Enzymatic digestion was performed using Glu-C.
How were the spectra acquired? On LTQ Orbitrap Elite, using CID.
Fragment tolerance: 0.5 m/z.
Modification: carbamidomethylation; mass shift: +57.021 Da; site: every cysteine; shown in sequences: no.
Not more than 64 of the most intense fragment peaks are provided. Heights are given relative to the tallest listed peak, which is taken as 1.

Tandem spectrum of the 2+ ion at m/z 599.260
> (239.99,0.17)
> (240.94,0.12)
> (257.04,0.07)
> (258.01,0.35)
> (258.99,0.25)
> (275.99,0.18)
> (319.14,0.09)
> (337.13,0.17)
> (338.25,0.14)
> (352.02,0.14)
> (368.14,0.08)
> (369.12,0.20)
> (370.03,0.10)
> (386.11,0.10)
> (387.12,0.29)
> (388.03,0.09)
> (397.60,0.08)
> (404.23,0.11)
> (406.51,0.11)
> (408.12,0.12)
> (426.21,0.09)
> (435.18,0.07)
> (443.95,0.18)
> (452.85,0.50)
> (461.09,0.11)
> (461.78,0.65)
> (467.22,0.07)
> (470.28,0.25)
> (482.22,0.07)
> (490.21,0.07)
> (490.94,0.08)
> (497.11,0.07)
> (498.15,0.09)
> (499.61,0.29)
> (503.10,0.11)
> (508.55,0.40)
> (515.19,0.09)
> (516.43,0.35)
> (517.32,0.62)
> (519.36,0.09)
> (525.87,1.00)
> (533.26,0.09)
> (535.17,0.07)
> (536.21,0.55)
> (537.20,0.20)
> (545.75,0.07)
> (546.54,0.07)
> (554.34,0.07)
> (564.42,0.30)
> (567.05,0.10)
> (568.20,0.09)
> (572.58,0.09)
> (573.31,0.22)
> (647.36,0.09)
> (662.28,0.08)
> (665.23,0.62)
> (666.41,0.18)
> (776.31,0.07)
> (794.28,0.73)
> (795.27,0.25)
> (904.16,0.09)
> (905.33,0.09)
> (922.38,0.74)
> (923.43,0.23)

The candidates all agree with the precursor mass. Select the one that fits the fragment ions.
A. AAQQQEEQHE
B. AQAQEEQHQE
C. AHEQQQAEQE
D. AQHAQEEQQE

AQHAQEEQQE, labeled D. The number of matched b and y ions is 1 for A, 5 for B, 6 for C and 14 for D.

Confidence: high
Peak assignments: 275.99 [y2], 404.23 [y3], 533.26 [y4], 662.28 [y5], 337.13 [b3], 408.12 [b4], 536.21 [b5], 665.23 [b6], 794.28 [b7], 397.60 [b7 2+], 922.38 [b8], 461.78 [b8 2+], 525.87 [b9 2+], 386.11 [y3-H2O], 387.12 [y3-NH3], 515.19 [y4-H2O], 319.14 [b3-H2O], 776.31 [b7-H2O], 905.33 [b8-NH3], 388.03 [y3-NH3 M+1], 537.20 [b5 M+1], 666.41 [b6 M+1], 795.27 [b7 M+1], 923.43 [b8 M+1]